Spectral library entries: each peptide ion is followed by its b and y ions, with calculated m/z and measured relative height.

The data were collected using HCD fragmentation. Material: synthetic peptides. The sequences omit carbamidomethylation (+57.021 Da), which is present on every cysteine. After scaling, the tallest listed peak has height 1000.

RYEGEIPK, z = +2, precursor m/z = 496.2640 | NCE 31
| 635.278 | 1000 | [b(5)+]
| 244.166 | 899 | [y(2)+]
| 748.362 | 794 | [b(6)+]
| 147.113 | 113 | [y(1)+]
| 357.250 | 51 | [y(3)+]
| 449.214 | 35 | [b(3)+]
| 506.236 | 31 | [b(4)+]
| 320.172 | 5 | [b(2)+]
| 835.420 | 5 | [y(7)+]
| 543.314 | 4 | [y(5)+]

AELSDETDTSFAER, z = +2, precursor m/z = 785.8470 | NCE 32
| 201.087 | 1000 | [b(2)+]
| 1257.523 | 989 | [y(11)+]
| 926.421 | 746 | [y(8)+]
| 1170.491 | 614 | [y(10)+]
| 710.347 | 500 | [y(6)+]
| 825.374 | 398 | [y(7)+]
| 1055.464 | 357 | [y(9)+]
| 1370.607 | 300 | [y(12)+]
| 175.119 | 223 | [y(1)+]
| 609.299 | 178 | [y(5)+]
| 522.267 | 129 | [y(4)+]
| 314.171 | 119 | [b(3)+]
| 375.199 | 98 | [y(3)+]

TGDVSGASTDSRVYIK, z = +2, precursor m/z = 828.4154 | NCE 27
| 691.867 | 1000 | [y(13)++]
| 1283.659 | 992 | [y(12)+]
| 274.103 | 965 | [b(3)+]
| 1196.627 | 667 | [y(11)+]
| 1068.568 | 658 | [y(9)+]
| 765.462 | 607 | [y(6)+]
| 642.333 | 514 | [y(12)++]
| 1396.634 | 338 | [b(14)+]
| 147.113 | 335 | [y(1)+]
| 749.381 | 296 | [y(14)++]
| 1509.718 | 295 | [b(15)+]
| 698.821 | 287 | [b(14)++]
| 260.197 | 287 | [y(2)+]
| 981.536 | 258 | [y(8)+]
| 1139.605 | 222 | [y(10)+]
| 891.369 | 221 | [b(10)+]
| 373.172 | 219 | [b(4)+]
| 1233.571 | 192 | [b(13)+]
| 617.289 | 185 | [b(13)++]
| 423.260 | 183 | [y(3)+]
| 588.262 | 172 | [b(7)+]
| 755.363 | 165 | [b(15)++]
| 460.204 | 149 | [b(5)+]
| 598.817 | 143 | [y(11)++]
| 777.892 | 138 | [y(15)++]
| 880.489 | 132 | [y(7)+]
| 567.755 | 91 | [b(12)++]
| 522.329 | 90 | [y(4)+]
| 1134.502 | 78 | [b(12)+]
| 517.225 | 73 | [b(6)+]
| 675.294 | 56 | [b(8)+]
| 1382.727 | 52 | [y(13)+]
| 678.430 | 37 | [y(5)+]
| 159.076 | 35 | [b(2)+]

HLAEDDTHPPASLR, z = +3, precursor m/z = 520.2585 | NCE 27
| 640.378 | 1000 | [y(6)+]
| 654.813 | 845 | [y(12)++]
| 320.692 | 732 | [y(6)++]
| 251.150 | 397 | [b(2)+]
| 711.355 | 330 | [y(13)++]
| 439.746 | 329 | [y(8)++]
| 460.199 | 329 | [b(8)++]
| 681.284 | 271 | [b(6)+]
| 543.325 | 226 | [y(5)+]
| 782.332 | 214 | [b(7)+]
| 919.390 | 142 | [b(8)+]
| 619.294 | 69 | [y(11)++]
| 389.222 | 69 | [y(7)++]
| 497.259 | 65 | [y(9)++]
| 272.166 | 51 | [y(5)++]
| 554.773 | 50 | [y(10)++]
| 566.257 | 48 | [b(5)+]
| 508.725 | 43 | [b(9)++]
| 175.119 | 35 | [y(1)+]
| 322.187 | 27 | [b(3)+]
| 777.437 | 26 | [y(7)+]
| 636.286 | 16 | [b(12)++]
| 692.828 | 15 | [b(13)++]
| 446.272 | 14 | [y(4)+]
| 375.235 | 9 | [y(3)+]
| 993.511 | 4 | [y(9)+]

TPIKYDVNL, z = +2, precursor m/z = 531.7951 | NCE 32
| 817.445 | 1000 | [b(7)+]
| 718.377 | 735 | [b(6)+]
| 132.102 | 644 | [y(1)+]
| 246.145 | 558 | [y(2)+]
| 199.108 | 503 | [b(2)+]
| 931.488 | 386 | [b(8)+]
| 751.398 | 311 | [y(6)+]
| 440.287 | 302 | [b(4)+]
| 312.192 | 298 | [b(3)+]
| 481.271 | 278 | [y(8)++]
| 864.483 | 263 | [y(7)+]
| 359.692 | 143 | [b(6)++]
| 409.226 | 116 | [b(7)++]
| 961.535 | 95 | [y(8)+]
| 466.248 | 94 | [b(8)++]
| 345.213 | 92 | [y(3)+]
| 623.304 | 22 | [y(5)+]
| 460.240 | 18 | [y(4)+]

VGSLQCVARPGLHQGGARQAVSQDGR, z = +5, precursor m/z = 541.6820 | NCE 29
| 740.710 | 1000 | [y(21)+++]
| 783.396 | 656 | [y(22)+++]
| 232.140 | 500 | [y(2)+]
| 654.344 | 483 | [y(19)+++]
| 601.305 | 375 | [y(12)++]
| 157.097 | 352 | [b(2)+]
| 687.367 | 340 | [y(20)+++]
| 665.335 | 284 | [y(13)++]
| 578.631 | 171 | [y(17)+++]
| 688.367 | 143 | [b(13)++]
| 244.129 | 139 | [b(3)+]
| 175.119 | 133 | [y(1)+]
| 630.665 | 127 | [y(18)+++]
| 562.258 | 108 | [y(5)+]
| 867.443 | 105 | [y(17)++]
| 489.578 | 90 | [y(14)+++]
| 475.226 | 81 | [y(4)+]

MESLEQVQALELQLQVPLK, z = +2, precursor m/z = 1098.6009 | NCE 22
| 357.250 | 1000 | [y(3)+]
| 1379.826 | 433 | [y(12)+]
| 1067.646 | 368 | [y(9)+]
| 817.376 | 341 | [b(7)+]
| 456.318 | 312 | [y(4)+]
| 1180.730 | 302 | [y(10)+]
| 938.603 | 254 | [y(8)+]
| 1251.767 | 254 | [y(11)+]
| 825.519 | 242 | [y(7)+]
| 697.461 | 178 | [y(6)+]
| 1016.472 | 175 | [b(9)+]
| 1129.556 | 150 | [b(10)+]
| 1478.894 | 146 | [y(13)+]
| 945.435 | 126 | [b(8)+]
| 718.308 | 125 | [b(6)+]
| 1258.598 | 120 | [b(11)+]
| 584.377 | 109 | [y(5)+]
| 1839.952 | 98 | [b(16)+]
| 1371.682 | 91 | [b(12)+]
| 590.249 | 89 | [b(5)+]
| 1606.953 | 78 | [y(14)+]
| 1499.741 | 73 | [b(13)+]
| 1740.884 | 53 | [b(15)+]
| 1612.825 | 51 | [b(14)+]
| 348.122 | 44 | [b(3)+]
| 461.206 | 37 | [b(4)+]
| 261.090 | 33 | [b(2)+]
| 147.113 | 33 | [y(1)+]
| 968.559 | 25 | [y(17)++]

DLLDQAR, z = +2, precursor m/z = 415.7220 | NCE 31
| 602.326 | 1000 | [y(5)+]
| 489.242 | 654 | [y(4)+]
| 374.215 | 370 | [y(3)+]
| 229.118 | 266 | [b(2)+]
| 175.119 | 101 | [y(1)+]
| 246.156 | 41 | [y(2)+]
| 585.288 | 30 | [b(5)+]
| 301.666 | 25 | [y(5)++]
| 342.202 | 3 | [b(3)+]

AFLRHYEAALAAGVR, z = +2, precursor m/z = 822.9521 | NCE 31
| 175.119 | 1000 | [y(1)+]
| 1157.606 | 969 | [y(11)+]
| 488.298 | 697 | [b(4)+]
| 530.272 | 649 | [b(9)++]
| 728.441 | 539 | [y(8)+]
| 622.333 | 496 | [b(11)++]
| 1020.547 | 458 | [y(10)+]
| 686.362 | 441 | [b(13)++]
| 579.307 | 420 | [y(11)++]
| 917.463 | 397 | [b(7)+]
| 586.814 | 332 | [b(10)++]
| 857.484 | 327 | [y(9)+]
| 657.851 | 322 | [b(12)++]
| 494.754 | 247 | [b(8)++]
| 219.113 | 237 | [b(2)+]
| 1243.658 | 233 | [b(11)+]
| 1470.785 | 208 | [b(14)+]
| 1059.537 | 206 | [b(9)+]
| 1371.717 | 190 | [b(13)+]
| 1314.695 | 139 | [b(12)+]
| 1172.621 | 122 | [b(10)+]
| 473.283 | 117 | [y(5)+]
| 625.357 | 108 | [b(5)+]
| 586.367 | 89 | [y(6)+]

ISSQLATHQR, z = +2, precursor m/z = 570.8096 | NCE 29
| 612.321 | 1000 | [y(5)+]
| 514.268 | 863 | [y(9)++]
| 725.405 | 710 | [y(6)+]
| 470.752 | 675 | [y(8)++]
| 541.284 | 566 | [y(4)+]
| 940.496 | 451 | [y(8)+]
| 1027.528 | 333 | [y(9)+]
| 201.123 | 282 | [b(2)+]
| 440.236 | 271 | [y(3)+]
| 416.214 | 256 | [b(4)+]
| 303.178 | 246 | [y(2)+]
| 853.464 | 198 | [y(7)+]
| 175.119 | 132 | [y(1)+]
| 427.236 | 120 | [y(7)++]
| 529.298 | 80 | [b(5)+]
| 363.206 | 70 | [y(6)++]
| 966.500 | 29 | [b(9)+]
| 838.442 | 23 | [b(8)+]

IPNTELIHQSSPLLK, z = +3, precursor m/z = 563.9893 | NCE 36
| 147.113 | 1000 | [y(1)+]
| 909.515 | 819 | [y(8)+]
| 260.197 | 711 | [y(2)+]
| 644.398 | 642 | [y(6)+]
| 455.261 | 636 | [y(8)++]
| 470.334 | 542 | [y(4)+]
| 555.277 | 538 | [b(5)+]
| 772.456 | 526 | [y(7)+]
| 211.144 | 490 | [b(2)+]
| 740.412 | 485 | [y(13)++]
| 683.390 | 390 | [y(12)++]
| 1022.599 | 294 | [y(9)+]
| 668.361 | 237 | [b(6)+]
| 557.366 | 198 | [y(5)+]
| 568.345 | 167 | [y(10)++]
| 511.803 | 153 | [y(9)++]
| 1220.627 | 152 | [b(11)+]
| 1317.680 | 105 | [b(12)+]
| 632.867 | 99 | [y(11)++]
| 373.281 | 95 | [y(3)+]
| 1264.726 | 86 | [y(11)+]
| 659.344 | 72 | [b(12)++]
| 187.144 | 53 | [y(3)++]
| 918.504 | 51 | [b(8)+]
| 325.187 | 45 | [b(3)+]
| 1365.774 | 43 | [y(12)+]

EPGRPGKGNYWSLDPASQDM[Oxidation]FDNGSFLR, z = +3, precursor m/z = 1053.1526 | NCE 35
| 693.368 | 1000 | [y(6)+]
| 1557.745 | 539 | [b(14)+]
| 808.395 | 468 | [y(7)+]
| 175.119 | 439 | [y(1)+]
| 955.463 | 403 | [y(8)+]
| 1600.706 | 311 | [y(14)+]
| 800.857 | 308 | [y(14)++]
| 1217.526 | 263 | [y(10)+]
| 440.225 | 260 | [b(4)+]
| 1432.616 | 248 | [y(12)+]
| 779.376 | 245 | [b(14)++]
| 1102.499 | 218 | [y(9)+]
| 579.325 | 216 | [y(5)+]
| 288.203 | 201 | [y(2)+]
| 435.271 | 163 | [y(3)+]
| 665.320 | 136 | [b(12)++]
| 722.394 | 117 | [b(7)+]
| 893.459 | 115 | [b(9)+]
| 1345.584 | 114 | [y(11)+]
| 1056.522 | 112 | [b(10)+]
| 284.124 | 108 | [b(3)+]
| 1282.579 | 105 | [y(22)++]
| 227.103 | 99 | [b(2)+]
| 1442.718 | 87 | [b(13)+]
| 1218.532 | 87 | [y(21)++]
| 1503.653 | 64 | [y(13)+]
| 863.421 | 57 | [b(16)++]
| 522.303 | 54 | [y(4)+]
| 716.812 | 50 | [y(12)++]

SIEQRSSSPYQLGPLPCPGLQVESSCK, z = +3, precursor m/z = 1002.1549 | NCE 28
| 1361.619 | 1000 | [y(12)+]
| 1104.535 | 923 | [y(10)+]
| 681.313 | 695 | [y(12)++]
| 1433.702 | 497 | [b(13)+]
| 875.422 | 478 | [b(8)+]
| 1263.596 | 341 | [b(11)+]
| 1376.680 | 306 | [b(12)+]
| 552.771 | 266 | [y(10)++]
| 632.302 | 262 | [b(11)++]
| 1643.839 | 257 | [b(15)+]
| 837.377 | 242 | [y(7)+]
| 1135.538 | 242 | [b(10)+]
| 481.208 | 194 | [y(4)+]
| 1264.566 | 187 | [y(11)+]
| 1628.777 | 179 | [y(15)+]
| 632.787 | 174 | [y(11)++]
| 814.892 | 147 | [y(15)++]
| 610.250 | 145 | [y(5)+]
| 717.355 | 139 | [b(13)++]
| 709.319 | 117 | [y(6)+]
| 1152.554 | 112 | [y(21)++]

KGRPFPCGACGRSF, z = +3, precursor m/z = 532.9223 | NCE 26
| 716.340 | 1000 | [b(13)++]
| 166.086 | 689 | [y(1)+]
| 734.832 | 575 | [y(13)++]
| 626.271 | 391 | [y(5)+]
| 754.330 | 382 | [y(7)+]
| 422.218 | 321 | [b(7)++]
| 506.210 | 292 | [y(9)++]
| 486.248 | 245 | [b(9)++]
| 586.346 | 240 | [b(5)+]
| 253.118 | 183 | [y(2)+]
| 466.241 | 169 | [y(4)+]
| 914.361 | 159 | [y(8)+]
| 313.639 | 121 | [y(5)++]
| 697.309 | 116 | [y(6)+]
| 342.203 | 102 | [b(6)++]
| 672.824 | 97 | [b(12)++]
| 377.669 | 78 | [y(7)++]